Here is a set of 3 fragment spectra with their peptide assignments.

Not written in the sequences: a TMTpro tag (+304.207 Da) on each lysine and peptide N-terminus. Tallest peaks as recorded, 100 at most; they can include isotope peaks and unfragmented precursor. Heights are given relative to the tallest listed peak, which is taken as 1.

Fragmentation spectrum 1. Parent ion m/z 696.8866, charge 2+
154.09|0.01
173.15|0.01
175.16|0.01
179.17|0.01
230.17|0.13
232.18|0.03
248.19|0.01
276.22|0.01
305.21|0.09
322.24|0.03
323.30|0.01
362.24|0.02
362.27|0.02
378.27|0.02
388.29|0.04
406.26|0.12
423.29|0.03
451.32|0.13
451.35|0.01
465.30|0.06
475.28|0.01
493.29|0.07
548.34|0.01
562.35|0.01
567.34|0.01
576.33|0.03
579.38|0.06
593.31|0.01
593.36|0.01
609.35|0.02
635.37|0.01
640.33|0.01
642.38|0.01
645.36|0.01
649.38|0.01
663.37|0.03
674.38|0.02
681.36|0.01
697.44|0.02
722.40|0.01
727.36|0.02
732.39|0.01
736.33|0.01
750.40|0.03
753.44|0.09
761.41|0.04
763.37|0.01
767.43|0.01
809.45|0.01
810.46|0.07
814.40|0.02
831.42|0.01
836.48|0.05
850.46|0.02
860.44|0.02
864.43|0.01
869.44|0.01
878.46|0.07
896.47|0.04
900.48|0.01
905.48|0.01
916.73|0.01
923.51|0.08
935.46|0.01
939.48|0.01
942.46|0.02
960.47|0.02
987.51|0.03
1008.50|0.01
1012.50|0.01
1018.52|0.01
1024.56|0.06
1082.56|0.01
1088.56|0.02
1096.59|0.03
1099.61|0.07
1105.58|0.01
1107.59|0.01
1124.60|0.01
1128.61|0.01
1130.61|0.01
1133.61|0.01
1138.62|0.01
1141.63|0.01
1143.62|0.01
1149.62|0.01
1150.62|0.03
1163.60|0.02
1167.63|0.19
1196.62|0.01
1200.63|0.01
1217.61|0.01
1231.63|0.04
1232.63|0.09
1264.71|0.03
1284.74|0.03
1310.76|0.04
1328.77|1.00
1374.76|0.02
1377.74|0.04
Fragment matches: 451.32 -> y1+, 579.38 -> y2+, 753.44 -> y4+, 900.48 -> y5+, 987.51 -> y6+, 406.26 -> b1+, 493.29 -> b2+, 640.33 -> b3+, 727.36 -> b4+, 814.40 -> b5+, 942.46 -> b6+, 562.35 -> y2-NH3+, 649.38 -> y3-NH3+, 836.48 -> y5-CH4SO+, 923.51 -> y6-CH4SO+, 475.28 -> b2-H2O+, 576.33 -> b3-CH4SO+, 663.37 -> b4-CH4SO+, 750.40 -> b5-CH4SO+, 878.46 -> b6-CH4SO+, 378.27 -> a1+, 465.30 -> a2+, 305.21 -> cleaved tag
Assignment: TSM(+15.99)SSQK (0.99)
Mods: oxidation on M3 | Molecular formula: C45[13C]14H103N11[15N]4O20S | Theoretical neutral mass: 1391.7576 Da | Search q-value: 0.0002

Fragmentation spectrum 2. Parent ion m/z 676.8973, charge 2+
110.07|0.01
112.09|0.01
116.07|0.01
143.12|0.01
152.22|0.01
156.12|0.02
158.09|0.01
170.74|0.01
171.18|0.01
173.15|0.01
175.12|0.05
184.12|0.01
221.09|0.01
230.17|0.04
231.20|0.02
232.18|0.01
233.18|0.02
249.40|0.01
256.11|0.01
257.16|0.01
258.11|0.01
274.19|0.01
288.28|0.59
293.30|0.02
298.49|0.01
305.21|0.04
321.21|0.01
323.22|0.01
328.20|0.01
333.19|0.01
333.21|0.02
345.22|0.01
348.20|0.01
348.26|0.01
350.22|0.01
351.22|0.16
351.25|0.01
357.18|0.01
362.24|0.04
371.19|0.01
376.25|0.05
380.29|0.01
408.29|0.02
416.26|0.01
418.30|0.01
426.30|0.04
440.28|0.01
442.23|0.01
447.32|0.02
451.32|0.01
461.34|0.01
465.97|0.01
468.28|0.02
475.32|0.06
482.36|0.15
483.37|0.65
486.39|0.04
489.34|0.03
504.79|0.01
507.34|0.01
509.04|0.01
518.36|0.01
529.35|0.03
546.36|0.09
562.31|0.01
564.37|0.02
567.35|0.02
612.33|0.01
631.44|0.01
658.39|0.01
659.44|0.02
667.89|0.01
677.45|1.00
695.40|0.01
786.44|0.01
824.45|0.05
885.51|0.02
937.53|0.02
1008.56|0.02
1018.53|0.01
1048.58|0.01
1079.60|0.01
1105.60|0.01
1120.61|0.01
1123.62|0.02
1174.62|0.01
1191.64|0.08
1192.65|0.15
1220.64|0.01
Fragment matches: 175.12 -> y1+, 274.19 -> y2+, 345.22 -> y3+, 416.26 -> y4+, 529.35 -> y5+, 658.39 -> y6+, 786.44 -> y7+, 885.51 -> y8+, 468.28 -> b1+, 567.35 -> b2+, 695.40 -> b3+, 824.45 -> b4+, 937.53 -> b5+, 1008.56 -> b6+, 1079.60 -> b7+, 158.09 -> y1-NH3+, 257.16 -> y2-NH3+, 328.20 -> y3-NH3+, 440.28 -> a1+, 667.89 -> precursor-H2O++, 112.09 -> immonium R-NH3, 305.21 -> cleaved tag
Assignment: YVQELAAVR (0.90)
Mods: only the fixed ones | Molecular formula: C55[13C]7H102N14[15N]2O17 | Theoretical neutral mass: 1351.7784 Da | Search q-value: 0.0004

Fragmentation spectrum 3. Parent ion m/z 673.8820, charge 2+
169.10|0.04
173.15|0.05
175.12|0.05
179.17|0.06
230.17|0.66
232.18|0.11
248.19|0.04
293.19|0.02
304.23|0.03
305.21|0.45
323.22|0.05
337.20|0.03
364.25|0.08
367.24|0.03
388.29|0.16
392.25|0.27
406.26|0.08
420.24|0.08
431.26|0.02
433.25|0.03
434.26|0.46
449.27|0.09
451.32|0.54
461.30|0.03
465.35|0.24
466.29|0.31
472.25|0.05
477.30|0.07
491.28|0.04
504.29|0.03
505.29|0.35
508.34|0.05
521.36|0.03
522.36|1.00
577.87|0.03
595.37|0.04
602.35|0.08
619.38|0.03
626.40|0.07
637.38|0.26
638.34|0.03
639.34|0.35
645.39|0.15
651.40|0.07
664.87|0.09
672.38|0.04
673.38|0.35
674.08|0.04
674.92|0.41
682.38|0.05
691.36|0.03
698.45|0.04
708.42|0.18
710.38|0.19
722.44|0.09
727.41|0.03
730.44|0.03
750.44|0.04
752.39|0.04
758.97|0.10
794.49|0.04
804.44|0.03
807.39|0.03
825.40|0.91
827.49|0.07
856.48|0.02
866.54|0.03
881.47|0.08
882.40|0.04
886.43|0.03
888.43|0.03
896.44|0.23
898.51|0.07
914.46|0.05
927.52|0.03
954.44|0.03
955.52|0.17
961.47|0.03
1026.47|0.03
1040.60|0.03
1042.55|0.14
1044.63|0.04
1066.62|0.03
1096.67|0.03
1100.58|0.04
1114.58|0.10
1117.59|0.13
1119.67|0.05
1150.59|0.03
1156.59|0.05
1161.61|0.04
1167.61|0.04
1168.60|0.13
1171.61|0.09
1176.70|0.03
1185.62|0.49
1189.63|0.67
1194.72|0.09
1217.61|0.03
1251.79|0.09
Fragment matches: 451.32 -> y1+, 508.34 -> y2+, 595.37 -> y3+, 856.48 -> y5+, 927.52 -> y6+, 420.24 -> b1+, 491.28 -> b2+, 638.34 -> b3+, 752.39 -> b4+, 896.44 -> b6+, 392.25 -> a1+, 664.87 -> precursor-H2O++, 305.21 -> cleaved tag
Assignment: DAFNSGK (0.90)
Mods: only the fixed ones | Molecular formula: C47[13C]14H97N11[15N]4O18 | Theoretical neutral mass: 1345.7487 Da | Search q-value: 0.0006

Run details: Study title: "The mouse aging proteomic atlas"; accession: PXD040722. This sample is of Mus musculus origin. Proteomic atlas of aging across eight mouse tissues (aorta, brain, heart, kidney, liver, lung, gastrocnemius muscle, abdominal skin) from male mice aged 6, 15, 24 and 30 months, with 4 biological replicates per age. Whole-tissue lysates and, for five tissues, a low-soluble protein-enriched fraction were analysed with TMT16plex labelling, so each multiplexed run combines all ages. Proteins were proteolysed with trypsin. Which instrument? Orbitrap Fusion Lumos.